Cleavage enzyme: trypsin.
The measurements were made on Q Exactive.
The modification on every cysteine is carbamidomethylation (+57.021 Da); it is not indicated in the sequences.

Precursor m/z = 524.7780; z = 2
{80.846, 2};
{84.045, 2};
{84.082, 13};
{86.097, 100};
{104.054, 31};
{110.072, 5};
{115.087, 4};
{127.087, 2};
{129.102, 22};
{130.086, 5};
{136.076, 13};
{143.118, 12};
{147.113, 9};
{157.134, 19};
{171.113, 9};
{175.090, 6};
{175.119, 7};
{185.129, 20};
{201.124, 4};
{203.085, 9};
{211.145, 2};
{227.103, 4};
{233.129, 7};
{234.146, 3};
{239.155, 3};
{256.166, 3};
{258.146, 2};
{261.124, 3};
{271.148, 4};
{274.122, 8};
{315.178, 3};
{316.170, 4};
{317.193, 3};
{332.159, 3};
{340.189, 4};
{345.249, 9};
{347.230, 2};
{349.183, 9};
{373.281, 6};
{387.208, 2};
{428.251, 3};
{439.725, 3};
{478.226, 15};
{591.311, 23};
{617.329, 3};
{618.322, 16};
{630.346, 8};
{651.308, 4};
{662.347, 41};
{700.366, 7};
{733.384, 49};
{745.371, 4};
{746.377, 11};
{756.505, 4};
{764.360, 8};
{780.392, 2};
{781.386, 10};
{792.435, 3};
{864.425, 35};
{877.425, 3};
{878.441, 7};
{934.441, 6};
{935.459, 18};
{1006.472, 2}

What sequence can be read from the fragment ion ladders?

A precursor at m/z 524.7780 with charge 2+ means a neutral mass of 1047.541 Da.

Stepping through the y ions from the C-terminus, beginning from water plus a proton (19.018):
y1 175.119: +156.101 = R
y3 349.183: +174.064 = a mass that would fit S + S
y4 478.226: +129.043 = E
y5 591.311: +113.085 = L/I
y6 662.347: +71.036 = A
y7 733.384: +71.037 = A
y8 864.425: +131.041 = M
y9 935.459: +71.034 = A
End of the y ladder to MH+: 113.09 = L/I

Stepping through the b ions from the N-terminus, beginning from a proton (1.007):
b2 185.129: +184.122 = possibly A + L/I
b3 316.170: +131.041 = M
b4 387.208: +71.038 = A
b? 700.366: +313.158 = residues not identified by this step
The whole peptide (MH+ - H2O) lies 330.17 above the last b ion, matching residues not identified by this step

Combined: LAMAALE(174.064 Da)R. These steps give only the mass of each gap. L = Leu or Ile.

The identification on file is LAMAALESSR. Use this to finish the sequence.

174.064 = SS (calculated 174.064)
The whole peptide comes to 1047.538 Da, against 1047.541 measured.

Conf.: confident, 99%
Assignments: immonium L/I at 86.097, y7 at 733.384, y6 at 662.347, y8 at 864.425, immonium M at 104.054, y5 at 591.311, b2 at 185.129, a2 at 157.134, y9 at 935.459, y4 at 478.226, y3 at 349.183, int(AM) at 203.085, int(AMA) at 274.122, y1 at 175.119, b7 at 700.366, int(AM-28) at 175.090, b3 at 316.170, int(AAL) at 256.166, y3-17 at 332.159, immonium E-18 at 84.045, b4 at 387.208